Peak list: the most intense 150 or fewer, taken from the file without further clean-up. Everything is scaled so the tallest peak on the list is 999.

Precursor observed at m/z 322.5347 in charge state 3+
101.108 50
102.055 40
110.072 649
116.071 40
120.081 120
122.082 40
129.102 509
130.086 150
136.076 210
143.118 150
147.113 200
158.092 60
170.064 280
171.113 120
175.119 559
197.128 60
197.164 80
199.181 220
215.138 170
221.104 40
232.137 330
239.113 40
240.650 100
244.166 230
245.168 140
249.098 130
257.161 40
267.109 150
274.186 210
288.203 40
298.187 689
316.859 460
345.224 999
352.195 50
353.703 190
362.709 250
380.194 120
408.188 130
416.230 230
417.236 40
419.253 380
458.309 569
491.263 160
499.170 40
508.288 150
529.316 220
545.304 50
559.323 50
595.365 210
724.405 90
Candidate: KIEHLAVR
Probability correct: 0.99
Calculated mass: 964.5818 Da | Precursor mass error: +0.5 ppm | Intensity explained: 63% | Cleavages seen: 7 of 7 | Taxon: Mus musculus | Observed mass: 964.582 Da
Fragment ions: a1+ 101.108 | imm E 102.055 | imm H 110.072 | int(AV-CO) 143.118 | y1-NH3+ 158.092 | int(AV) 171.113 | y1+ 175.119 | int(EH-CO) 239.113 | int(EH-H2O) 249.098 | y2-NH3+ 257.161 | int(EH) 267.109 | y2+ 274.186 | y5++ 298.187 | p-NH3+++ 316.859 | y3+ 345.224 | y6-H2O++ 353.703 | y6++ 362.709 | int(IEH) 380.194 | y7++ 419.253 | y4+ 458.309 | b4-NH3+ 491.263 | b4+ 508.288 | y5+ 595.365 | y6+ 724.405

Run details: The sample material stems from Mus musculus. The sample: material: brain. Digest: trypsin. MS/MS acquired on Q Exactive.